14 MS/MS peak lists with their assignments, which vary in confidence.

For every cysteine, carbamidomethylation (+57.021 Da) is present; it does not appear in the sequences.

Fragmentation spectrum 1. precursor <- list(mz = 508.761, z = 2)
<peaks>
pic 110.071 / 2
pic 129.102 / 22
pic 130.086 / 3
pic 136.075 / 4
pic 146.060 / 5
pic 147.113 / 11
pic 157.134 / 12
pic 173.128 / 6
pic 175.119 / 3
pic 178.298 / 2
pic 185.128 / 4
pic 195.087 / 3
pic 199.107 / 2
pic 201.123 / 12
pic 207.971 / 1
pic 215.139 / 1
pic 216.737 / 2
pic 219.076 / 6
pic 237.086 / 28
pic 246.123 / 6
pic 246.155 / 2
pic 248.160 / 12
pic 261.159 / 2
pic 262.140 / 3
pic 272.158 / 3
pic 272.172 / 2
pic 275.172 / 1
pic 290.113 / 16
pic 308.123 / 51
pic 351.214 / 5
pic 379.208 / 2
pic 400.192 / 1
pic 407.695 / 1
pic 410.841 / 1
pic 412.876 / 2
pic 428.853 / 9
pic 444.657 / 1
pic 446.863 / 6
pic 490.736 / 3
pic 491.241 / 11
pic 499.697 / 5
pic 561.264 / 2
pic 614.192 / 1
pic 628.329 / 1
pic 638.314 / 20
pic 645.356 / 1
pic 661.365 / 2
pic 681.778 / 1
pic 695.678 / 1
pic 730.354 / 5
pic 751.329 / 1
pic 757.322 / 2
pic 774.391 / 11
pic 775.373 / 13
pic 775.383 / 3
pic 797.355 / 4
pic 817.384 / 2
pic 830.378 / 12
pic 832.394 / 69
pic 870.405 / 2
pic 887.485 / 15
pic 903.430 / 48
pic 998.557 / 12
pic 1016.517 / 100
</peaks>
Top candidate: LAGHFTQDK (prob. 99%)
Fragment annotation:
| m/z | ion |
|---|---|
| 147.113 | y1 +K |
| 262.140 | y2 +D |
| 491.241 | y4 +TQ |
| 246.123 | y4++ |
| 638.314 | y5 +F |
| 775.373 | y6 +H |
| 832.394 | y7 +G |
| 903.430 | y8 +A |
| 185.128 | b2 +LA |
| 379.208 | b4 +GH |
| 870.405 | b8 |
| 129.102 | y1-H2O |
| 130.086 | y1-NH3 |
| 407.695 | y7-H2O++ |
| 157.134 | a2 |
| 351.214 | a4 |
| 1016.517 | parent |
| 110.071 | H immonium |

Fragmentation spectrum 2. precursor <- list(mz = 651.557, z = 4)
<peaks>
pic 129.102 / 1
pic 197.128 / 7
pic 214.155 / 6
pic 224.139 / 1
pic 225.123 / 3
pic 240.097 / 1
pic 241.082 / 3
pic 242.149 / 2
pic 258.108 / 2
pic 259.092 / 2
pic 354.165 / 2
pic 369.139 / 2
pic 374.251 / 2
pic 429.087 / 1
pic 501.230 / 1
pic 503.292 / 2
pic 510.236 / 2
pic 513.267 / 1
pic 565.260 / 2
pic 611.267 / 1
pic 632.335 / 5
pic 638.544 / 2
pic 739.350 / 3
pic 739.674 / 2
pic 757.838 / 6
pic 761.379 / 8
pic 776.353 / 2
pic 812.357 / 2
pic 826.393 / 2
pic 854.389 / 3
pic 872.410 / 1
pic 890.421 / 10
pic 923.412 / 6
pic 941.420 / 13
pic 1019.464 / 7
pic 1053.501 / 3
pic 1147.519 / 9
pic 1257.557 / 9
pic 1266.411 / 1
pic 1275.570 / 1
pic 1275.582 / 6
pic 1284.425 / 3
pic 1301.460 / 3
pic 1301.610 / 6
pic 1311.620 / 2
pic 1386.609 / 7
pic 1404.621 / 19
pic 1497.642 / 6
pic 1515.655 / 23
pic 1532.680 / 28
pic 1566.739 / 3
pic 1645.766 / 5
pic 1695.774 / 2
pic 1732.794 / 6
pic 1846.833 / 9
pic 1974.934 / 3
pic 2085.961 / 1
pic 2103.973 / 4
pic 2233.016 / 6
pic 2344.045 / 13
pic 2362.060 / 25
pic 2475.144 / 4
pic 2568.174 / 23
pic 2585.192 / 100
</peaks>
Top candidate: QLEEEKNSLQEQQEEEEEARK (prob. 99%)
Fragment annotation:
| m/z | ion |
|---|---|
| 374.251 | y3 +ARK |
| 503.292 | y4 +E |
| 632.335 | y5 +E |
| 761.379 | y6 +E |
| 890.421 | y7 +E |
| 1019.464 | y8 +E |
| 510.236 | y8++ |
| 1147.519 | y9 +Q |
| 1275.582 | y10 +Q |
| 1404.621 | y11 +E |
| 1532.680 | y12 +Q |
| 1645.766 | y13 +L |
| 1732.794 | y14 +S |
| 1846.833 | y15 +N |
| 1974.934 | y16 +K |
| 2103.973 | y17 +E |
| 2233.016 | y18 +E |
| 2362.060 | y19 +E |
| 2475.144 | y20 +L |
| 242.149 | b2 +QL |
| 129.102 | y1-H2O |
| 872.410 | y7-H2O |
| 501.230 | y8-H2O++ |
| 565.260 | y9-H2O++ |
| 1257.557 | y10-H2O |
| 1386.609 | y11-H2O |
| 1515.655 | y12-NH3 |
| 757.838 | y12-H2O++ |
| 2085.961 | y17-H2O |
| 2344.045 | y19-H2O |
| 224.139 | b2-H2O |
| 225.123 | b2-NH3 |
| 354.165 | b3-NH3 |
| 611.267 | b5-H2O |
| 854.389 | b7-NH3 |
| 941.420 | b8-NH3 |
| 1566.739 | b13-H2O |
| 1695.774 | b14-H2O |
| 214.155 | a2 |
| 240.097 | QE-H2O internal |
| 241.082 | EE-H2O internal |
| 258.108 | QE internal |
| 259.092 | EE internal |

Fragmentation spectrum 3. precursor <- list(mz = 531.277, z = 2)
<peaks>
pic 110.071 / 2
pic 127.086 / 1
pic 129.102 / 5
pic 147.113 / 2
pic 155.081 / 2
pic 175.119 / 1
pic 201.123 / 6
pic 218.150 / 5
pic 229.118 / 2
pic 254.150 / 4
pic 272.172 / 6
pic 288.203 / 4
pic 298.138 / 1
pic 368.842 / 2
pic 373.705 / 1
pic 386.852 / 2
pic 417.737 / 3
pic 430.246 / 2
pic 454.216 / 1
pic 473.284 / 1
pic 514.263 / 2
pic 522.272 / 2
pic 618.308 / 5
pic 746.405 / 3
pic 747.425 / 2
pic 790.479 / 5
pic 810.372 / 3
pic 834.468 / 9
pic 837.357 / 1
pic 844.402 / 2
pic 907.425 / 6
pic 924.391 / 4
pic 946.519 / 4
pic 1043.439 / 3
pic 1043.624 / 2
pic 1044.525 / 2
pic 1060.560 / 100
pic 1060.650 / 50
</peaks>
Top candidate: DSLKAEAEAK (prob. 90%)
Fragment annotation:
| m/z | ion |
|---|---|
| 147.113 | y1 +K |
| 218.150 | y2 +A |
| 618.308 | y6 |
| 746.405 | y7 +K |
| 373.705 | y7++ |
| 430.246 | y8++ +L |
| 946.519 | y9 +S |
| 844.402 | b8 |
| 129.102 | y1-H2O |
| 201.123 | y2-NH3 |
| 298.138 | b3-H2O |
| 522.272 | parent-H2O++ |

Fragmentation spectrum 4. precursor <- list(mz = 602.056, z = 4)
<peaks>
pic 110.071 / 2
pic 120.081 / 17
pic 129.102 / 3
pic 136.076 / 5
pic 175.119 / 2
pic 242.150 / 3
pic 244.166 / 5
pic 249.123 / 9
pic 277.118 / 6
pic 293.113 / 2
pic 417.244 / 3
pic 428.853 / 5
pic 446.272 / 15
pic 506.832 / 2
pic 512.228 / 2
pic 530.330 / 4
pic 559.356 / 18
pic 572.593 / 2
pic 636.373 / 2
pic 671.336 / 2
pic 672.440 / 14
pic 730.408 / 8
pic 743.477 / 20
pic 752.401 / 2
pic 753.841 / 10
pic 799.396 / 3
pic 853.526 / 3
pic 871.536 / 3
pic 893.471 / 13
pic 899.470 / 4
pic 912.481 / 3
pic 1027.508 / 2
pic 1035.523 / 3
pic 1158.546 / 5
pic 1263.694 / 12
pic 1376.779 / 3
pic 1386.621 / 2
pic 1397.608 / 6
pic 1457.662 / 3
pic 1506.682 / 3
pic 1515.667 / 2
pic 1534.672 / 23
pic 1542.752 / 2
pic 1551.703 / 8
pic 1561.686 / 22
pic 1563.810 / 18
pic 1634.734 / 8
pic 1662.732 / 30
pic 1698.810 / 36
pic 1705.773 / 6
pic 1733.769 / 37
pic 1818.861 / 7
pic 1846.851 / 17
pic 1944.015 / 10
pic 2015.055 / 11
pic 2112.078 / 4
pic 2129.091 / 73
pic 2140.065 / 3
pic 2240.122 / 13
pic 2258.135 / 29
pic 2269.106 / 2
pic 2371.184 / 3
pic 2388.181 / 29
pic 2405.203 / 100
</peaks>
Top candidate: GSLQDACWTLALCWALLLWK (prob. 60%)
Fragment annotation:
| m/z | ion |
|---|---|
| 446.272 | y3 +LWK |
| 559.356 | y4 +L |
| 672.440 | y5 +L |
| 743.477 | y6 +A |
| 1662.732 | b14 |
| 1733.769 | b15 +A |
| 1846.851 | b16 +L |
| 129.102 | y1-H2O |
| 1634.734 | a14 |
| 1705.773 | a15 |
| 1818.861 | a16 |
| 2405.203 | parent |

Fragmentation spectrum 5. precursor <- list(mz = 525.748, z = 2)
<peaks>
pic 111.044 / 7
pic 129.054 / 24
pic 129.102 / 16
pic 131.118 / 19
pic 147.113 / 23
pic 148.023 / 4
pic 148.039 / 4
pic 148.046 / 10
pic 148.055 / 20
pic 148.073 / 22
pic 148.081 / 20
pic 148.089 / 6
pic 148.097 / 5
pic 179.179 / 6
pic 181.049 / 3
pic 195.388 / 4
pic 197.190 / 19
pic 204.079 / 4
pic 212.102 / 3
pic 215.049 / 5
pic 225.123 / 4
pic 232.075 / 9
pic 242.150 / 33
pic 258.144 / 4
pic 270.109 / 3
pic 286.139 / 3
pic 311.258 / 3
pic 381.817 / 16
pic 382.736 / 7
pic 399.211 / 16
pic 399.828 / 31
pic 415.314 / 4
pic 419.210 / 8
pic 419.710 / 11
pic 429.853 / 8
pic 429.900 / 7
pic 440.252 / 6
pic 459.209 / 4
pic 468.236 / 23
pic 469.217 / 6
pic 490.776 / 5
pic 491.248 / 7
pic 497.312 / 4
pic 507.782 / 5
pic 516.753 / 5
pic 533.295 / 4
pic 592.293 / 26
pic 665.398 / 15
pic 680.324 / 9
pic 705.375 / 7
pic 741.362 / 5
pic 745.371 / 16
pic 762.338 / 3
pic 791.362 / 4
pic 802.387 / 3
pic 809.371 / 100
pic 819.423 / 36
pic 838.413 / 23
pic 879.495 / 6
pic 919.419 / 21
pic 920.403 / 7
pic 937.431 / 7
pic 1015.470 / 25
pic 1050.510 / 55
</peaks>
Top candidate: ACNLTDTQK (prob. 90%)
Fragment annotation:
| m/z | ion |
|---|---|
| 147.113 | y1 +K |
| 491.248 | y4 +DTQ |
| 592.293 | y5 +T |
| 705.375 | y6 +L |
| 819.423 | y7 +N |
| 232.075 | b2 +AC |
| 459.209 | b4 +NL |
| 129.102 | y1-H2O |
| 258.144 | y2-NH3 |
| 802.387 | y7-NH3 |
| 204.079 | a2 |

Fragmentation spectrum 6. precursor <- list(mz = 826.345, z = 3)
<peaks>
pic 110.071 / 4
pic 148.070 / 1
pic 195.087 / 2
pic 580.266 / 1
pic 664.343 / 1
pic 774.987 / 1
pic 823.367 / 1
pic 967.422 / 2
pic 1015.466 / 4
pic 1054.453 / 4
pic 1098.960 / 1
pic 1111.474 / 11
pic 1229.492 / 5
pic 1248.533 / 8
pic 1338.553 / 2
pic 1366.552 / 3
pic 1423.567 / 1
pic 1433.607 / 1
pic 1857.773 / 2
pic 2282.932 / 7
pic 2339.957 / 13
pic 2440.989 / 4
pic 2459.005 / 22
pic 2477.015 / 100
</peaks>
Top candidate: HGSGSGHSSSYGQHGSGSGWSSSSGR (prob. 90%)
Fragment annotation:
| m/z | ion |
|---|---|
| 580.266 | y6 |
| 823.367 | y8 +GW |
| 967.422 | y10 +GS |
| 1054.453 | y11 +S |
| 1111.474 | y12 +G |
| 1248.533 | y13 +H |
| 1433.607 | y15 +GQ |
| 1857.773 | y19 |
| 2282.932 | y24 |
| 2339.957 | y25 +G |
| 195.087 | b2 +HG |
| 1229.492 | b13 |
| 1366.552 | b14 +H |
| 1423.567 | b15 +G |
| 1338.553 | a14 |
| 2477.015 | parent |
| 110.071 | H immonium |

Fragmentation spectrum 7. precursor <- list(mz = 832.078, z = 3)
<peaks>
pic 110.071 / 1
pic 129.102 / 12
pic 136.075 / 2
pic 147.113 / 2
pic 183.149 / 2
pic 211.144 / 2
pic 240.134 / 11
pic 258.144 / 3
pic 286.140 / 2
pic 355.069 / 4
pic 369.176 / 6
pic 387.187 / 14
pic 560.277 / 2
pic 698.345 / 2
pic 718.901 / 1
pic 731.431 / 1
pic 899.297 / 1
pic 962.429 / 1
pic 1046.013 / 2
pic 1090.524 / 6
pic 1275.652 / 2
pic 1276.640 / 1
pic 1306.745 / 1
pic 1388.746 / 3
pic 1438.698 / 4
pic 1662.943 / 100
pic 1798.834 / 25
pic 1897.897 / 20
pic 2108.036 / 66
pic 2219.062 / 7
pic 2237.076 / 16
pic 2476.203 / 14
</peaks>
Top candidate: EKEPIVGSTDYGKDEDSAEALLK (prob. 90%)
Fragment annotation:
| m/z | ion |
|---|---|
| 147.113 | y1 +K |
| 731.431 | y7 |
| 1090.524 | y10 +DED |
| 1438.698 | y13 +YGK |
| 1798.834 | y17 |
| 1897.897 | y18 +V |
| 2108.036 | y20 +PI |
| 2237.076 | y21 +E |
| 258.144 | b2 +EK |
| 387.187 | b3 +E |
| 129.102 | y1-H2O |
| 1046.013 | y20-NH3++ |
| 2219.062 | y21-H2O |
| 240.134 | b2-H2O |
| 369.176 | b3-H2O |
| 183.149 | PI-CO internal |
| 211.144 | PI internal |
| 136.075 | Y immonium |

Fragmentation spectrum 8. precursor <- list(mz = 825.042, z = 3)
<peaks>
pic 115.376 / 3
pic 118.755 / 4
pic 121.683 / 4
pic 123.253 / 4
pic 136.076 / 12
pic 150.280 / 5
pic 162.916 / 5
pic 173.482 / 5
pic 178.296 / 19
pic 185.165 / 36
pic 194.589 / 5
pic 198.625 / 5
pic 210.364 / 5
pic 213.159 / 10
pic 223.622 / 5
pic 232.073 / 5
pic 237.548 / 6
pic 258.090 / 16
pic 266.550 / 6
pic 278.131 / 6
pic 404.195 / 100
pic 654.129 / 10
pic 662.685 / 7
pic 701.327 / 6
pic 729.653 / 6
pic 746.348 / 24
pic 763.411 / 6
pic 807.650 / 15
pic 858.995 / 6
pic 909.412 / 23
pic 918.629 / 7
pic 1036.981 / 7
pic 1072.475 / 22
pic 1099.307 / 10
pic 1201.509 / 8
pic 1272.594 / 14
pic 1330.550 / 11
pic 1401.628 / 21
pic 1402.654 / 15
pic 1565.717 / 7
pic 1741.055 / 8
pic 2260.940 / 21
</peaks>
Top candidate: VLCTRPSGNSAEEYYENVPCK (prob. 90%)
Fragment annotation:
| m/z | ion |
|---|---|
| 404.195 | y3 +PCK |
| 746.348 | y6 +ENV |
| 909.412 | y7 +Y |
| 1072.475 | y8 +Y |
| 1201.509 | y9 +E |
| 1330.550 | y10 +E |
| 2260.940 | y19 |
| 213.159 | b2 +VL |
| 1272.594 | b12 |
| 1401.628 | b13 +E |
| 701.327 | b13++ |
| 185.165 | a2 |
| 258.090 | PC internal |
| 136.076 | Y immonium |

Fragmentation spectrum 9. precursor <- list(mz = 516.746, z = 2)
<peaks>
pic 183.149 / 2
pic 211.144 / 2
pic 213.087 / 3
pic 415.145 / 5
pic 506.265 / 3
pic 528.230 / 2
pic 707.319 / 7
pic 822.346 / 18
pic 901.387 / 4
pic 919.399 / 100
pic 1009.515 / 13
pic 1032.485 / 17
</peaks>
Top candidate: IPDSDPSSSK (prob. 90%)
Fragment annotation:
| m/z | ion |
|---|---|
| 707.319 | y7 |
| 822.346 | y8 +D |
| 919.399 | y9 +P |
| 211.144 | b2 +IP |
| 528.230 | b5 +DSD |
| 901.387 | y9-H2O |
| 183.149 | a2 |
| 1032.485 | parent |
| 213.087 | PD internal |
| 415.145 | PDSD internal |

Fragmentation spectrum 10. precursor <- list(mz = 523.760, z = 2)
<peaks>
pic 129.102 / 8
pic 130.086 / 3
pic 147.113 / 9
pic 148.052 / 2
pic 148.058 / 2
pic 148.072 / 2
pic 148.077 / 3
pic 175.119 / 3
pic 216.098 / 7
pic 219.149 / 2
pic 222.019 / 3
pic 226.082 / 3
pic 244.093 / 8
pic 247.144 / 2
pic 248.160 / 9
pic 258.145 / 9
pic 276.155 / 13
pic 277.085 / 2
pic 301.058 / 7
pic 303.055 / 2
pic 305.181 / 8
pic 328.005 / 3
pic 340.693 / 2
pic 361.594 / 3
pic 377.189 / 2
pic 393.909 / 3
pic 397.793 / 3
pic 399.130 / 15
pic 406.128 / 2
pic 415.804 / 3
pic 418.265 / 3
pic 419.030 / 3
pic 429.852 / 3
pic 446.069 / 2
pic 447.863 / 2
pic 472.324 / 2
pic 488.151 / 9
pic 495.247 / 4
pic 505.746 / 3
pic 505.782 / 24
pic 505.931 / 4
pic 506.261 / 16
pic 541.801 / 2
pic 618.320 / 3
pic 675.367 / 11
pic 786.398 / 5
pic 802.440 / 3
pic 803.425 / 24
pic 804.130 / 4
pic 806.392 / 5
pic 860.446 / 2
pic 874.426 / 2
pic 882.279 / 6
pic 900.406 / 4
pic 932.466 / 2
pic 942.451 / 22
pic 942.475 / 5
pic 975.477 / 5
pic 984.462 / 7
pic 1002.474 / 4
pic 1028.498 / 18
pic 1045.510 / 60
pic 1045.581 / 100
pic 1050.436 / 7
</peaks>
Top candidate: NEQEQLGTK (prob. 99%)
Fragment annotation:
| m/z | ion |
|---|---|
| 147.113 | y1 +K |
| 248.160 | y2 +T |
| 305.181 | y3 +G |
| 418.265 | y4 +L |
| 675.367 | y6 +EQ |
| 803.425 | y7 +Q |
| 932.466 | y8 +E |
| 244.093 | b2 +NE |
| 900.406 | b8 |
| 129.102 | y1-H2O |
| 130.086 | y1-NH3 |
| 786.398 | y7-NH3 |
| 226.082 | b2-H2O |
| 216.098 | a2 |

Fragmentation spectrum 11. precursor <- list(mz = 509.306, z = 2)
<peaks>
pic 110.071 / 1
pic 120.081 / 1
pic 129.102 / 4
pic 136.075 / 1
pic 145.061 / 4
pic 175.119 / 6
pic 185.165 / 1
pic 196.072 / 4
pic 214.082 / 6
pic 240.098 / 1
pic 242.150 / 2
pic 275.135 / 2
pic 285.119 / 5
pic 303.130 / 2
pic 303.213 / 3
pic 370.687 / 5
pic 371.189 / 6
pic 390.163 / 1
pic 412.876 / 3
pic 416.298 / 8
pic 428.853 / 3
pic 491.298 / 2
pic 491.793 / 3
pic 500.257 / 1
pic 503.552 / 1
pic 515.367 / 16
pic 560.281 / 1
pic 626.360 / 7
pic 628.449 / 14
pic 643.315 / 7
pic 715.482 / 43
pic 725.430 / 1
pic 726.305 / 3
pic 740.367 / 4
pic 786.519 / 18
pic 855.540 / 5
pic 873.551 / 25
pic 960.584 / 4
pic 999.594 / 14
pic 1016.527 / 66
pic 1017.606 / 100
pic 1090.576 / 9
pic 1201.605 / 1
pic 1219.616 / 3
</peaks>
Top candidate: GSSASLVLKR (prob. 99%)
Fragment annotation:
| m/z | ion |
|---|---|
| 175.119 | y1 +R |
| 303.213 | y2 +K |
| 416.298 | y3 +L |
| 515.367 | y4 +V |
| 628.449 | y5 +L |
| 715.482 | y6 +S |
| 786.519 | y7 +A |
| 873.551 | y8 +S |
| 960.584 | y9 +S |
| 145.061 | b2 +GS |
| 303.130 | b4 +SA |
| 390.163 | b5 +S |
| 855.540 | y8-H2O |
| 214.082 | b3-H2O |
| 285.119 | b4-H2O |
| 275.135 | a4 |
| 1017.606 | parent |

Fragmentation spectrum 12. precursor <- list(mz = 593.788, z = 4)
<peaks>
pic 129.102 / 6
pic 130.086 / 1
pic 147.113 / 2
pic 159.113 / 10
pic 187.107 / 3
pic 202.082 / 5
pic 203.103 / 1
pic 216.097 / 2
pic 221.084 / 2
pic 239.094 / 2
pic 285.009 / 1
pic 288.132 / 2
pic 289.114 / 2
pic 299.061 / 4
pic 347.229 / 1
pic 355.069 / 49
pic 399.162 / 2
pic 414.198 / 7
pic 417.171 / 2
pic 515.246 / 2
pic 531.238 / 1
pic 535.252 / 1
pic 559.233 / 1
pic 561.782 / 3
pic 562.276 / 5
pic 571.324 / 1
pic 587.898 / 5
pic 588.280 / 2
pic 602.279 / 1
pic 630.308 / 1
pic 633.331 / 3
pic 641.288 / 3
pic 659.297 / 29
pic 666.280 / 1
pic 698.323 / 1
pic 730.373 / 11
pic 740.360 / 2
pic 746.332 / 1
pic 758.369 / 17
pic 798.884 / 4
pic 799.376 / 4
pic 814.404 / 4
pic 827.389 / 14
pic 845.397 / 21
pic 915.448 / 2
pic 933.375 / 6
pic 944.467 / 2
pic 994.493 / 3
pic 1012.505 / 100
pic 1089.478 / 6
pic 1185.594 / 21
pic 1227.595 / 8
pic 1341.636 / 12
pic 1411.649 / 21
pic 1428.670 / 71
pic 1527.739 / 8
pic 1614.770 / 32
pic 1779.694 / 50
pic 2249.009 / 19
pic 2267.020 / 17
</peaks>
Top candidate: AGKEESGVSVSNSQPTNESHSIK (prob. 99%)
Fragment annotation:
| m/z | ion |
|---|---|
| 147.113 | y1 +K |
| 347.229 | y3 +SI |
| 571.324 | y5 +SH |
| 814.404 | y7 +NE |
| 915.448 | y8 +T |
| 1012.505 | y9 +P |
| 1227.595 | y11 +SQ |
| 1341.636 | y12 +N |
| 1428.670 | y13 +S |
| 1527.739 | y14 +V |
| 1614.770 | y15 +S |
| 515.246 | b5 |
| 602.279 | b6 +S |
| 659.297 | b7 +G |
| 758.369 | b8 +V |
| 845.397 | b9 +S |
| 944.467 | b10 +V |
| 129.102 | y1-H2O |
| 130.086 | y1-NH3 |
| 994.493 | y9-H2O |
| 561.782 | y10-H2O++ |
| 562.276 | y10-NH3++ |
| 1411.649 | y13-NH3 |
| 798.884 | y15-H2O++ |
| 799.376 | y15-NH3++ |
| 641.288 | b7-H2O |
| 740.360 | b8-H2O |
| 827.389 | b9-H2O |
| 414.198 | b9-H2O++ |
| 730.373 | a8 |
| 159.113 | VS-CO internal |
| 187.107 | VS internal |
| 202.082 | SN internal |
| 216.097 | SQ internal |
| 289.114 | SNS internal |
| 417.171 | SNSQ internal |
| 666.280 | PTNESH internal |

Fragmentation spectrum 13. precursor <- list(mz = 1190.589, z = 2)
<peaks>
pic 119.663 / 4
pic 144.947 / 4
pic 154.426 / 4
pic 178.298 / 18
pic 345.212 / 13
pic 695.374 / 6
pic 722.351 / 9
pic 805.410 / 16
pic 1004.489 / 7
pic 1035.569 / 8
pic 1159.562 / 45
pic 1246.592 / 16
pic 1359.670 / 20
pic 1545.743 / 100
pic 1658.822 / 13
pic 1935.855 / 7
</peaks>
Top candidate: YMNSLLIGELSPEQPSFEPTK (prob. 90%)
Fragment annotation:
| m/z | ion |
|---|---|
| 345.212 | y3 +PTK |
| 805.410 | y7 |
| 1159.562 | y10 +PEQ |
| 1246.592 | y11 +S |
| 1359.670 | y12 +L |
| 1545.743 | y14 +GE |
| 1658.822 | y15 +I |
| 722.351 | b6 |

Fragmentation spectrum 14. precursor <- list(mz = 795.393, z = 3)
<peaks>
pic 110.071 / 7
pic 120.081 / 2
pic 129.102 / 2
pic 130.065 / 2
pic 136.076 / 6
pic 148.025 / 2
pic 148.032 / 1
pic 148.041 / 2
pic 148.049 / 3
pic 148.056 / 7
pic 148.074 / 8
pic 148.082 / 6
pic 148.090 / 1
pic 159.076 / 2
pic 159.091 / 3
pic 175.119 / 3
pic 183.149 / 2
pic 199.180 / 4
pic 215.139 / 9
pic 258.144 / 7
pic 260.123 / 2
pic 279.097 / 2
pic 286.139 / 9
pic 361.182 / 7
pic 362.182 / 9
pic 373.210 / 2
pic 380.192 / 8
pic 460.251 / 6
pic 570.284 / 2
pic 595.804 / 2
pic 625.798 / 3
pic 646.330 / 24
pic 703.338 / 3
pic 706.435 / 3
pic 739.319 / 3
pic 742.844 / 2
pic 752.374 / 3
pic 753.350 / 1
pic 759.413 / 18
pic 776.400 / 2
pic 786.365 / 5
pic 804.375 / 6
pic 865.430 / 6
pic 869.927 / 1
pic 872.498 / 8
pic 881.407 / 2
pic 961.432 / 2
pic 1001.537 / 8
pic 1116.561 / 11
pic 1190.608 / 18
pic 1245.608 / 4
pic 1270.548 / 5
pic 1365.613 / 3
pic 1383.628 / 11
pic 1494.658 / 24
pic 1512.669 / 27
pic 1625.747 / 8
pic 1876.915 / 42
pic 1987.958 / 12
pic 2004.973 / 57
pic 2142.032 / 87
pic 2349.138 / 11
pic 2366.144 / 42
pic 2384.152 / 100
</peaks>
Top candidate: EIHQFNRDVEDEILWVGER (prob. 99%)
Fragment annotation:
| m/z | ion |
|---|---|
| 175.119 | y1 +R |
| 361.182 | y3 +GE |
| 460.251 | y4 +V |
| 646.330 | y5 +W |
| 759.413 | y6 +L |
| 872.498 | y7 +I |
| 1001.537 | y8 +E |
| 1116.561 | y9 +D |
| 1245.608 | y10 +E |
| 865.430 | y14++ |
| 1876.915 | y15 +F |
| 2004.973 | y16 +Q |
| 2142.032 | y17 +H |
| 752.374 | y18+++ +I |
| 380.192 | b3 +EIH |
| 570.284 | b9++ |
| 1383.628 | b11 +ED |
| 1512.669 | b12 +E |
| 1625.747 | b13 +I |
| 869.927 | b14++ +L |
| 1987.958 | y16-NH3 |
| 362.182 | b3-H2O |
| 625.798 | b10-H2O++ |
| 1365.613 | b11-H2O |
| 1494.658 | b12-H2O |
| 804.375 | b13-H2O++ |
| 215.139 | a2 |
| 2384.152 | parent |
| 286.139 | VGE internal |
| 110.071 | H immonium |
| 120.081 | F immonium |
| 159.091 | W immonium |

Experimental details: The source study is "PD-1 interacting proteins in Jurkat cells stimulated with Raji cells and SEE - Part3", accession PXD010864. Species of origin: Homo sapiens. Proteins were digested with trypsin. The spectra were recorded on Orbitrap Fusion Lumos. Fragment peaks have been charge-reduced to 1+ wherever their charge could be determined.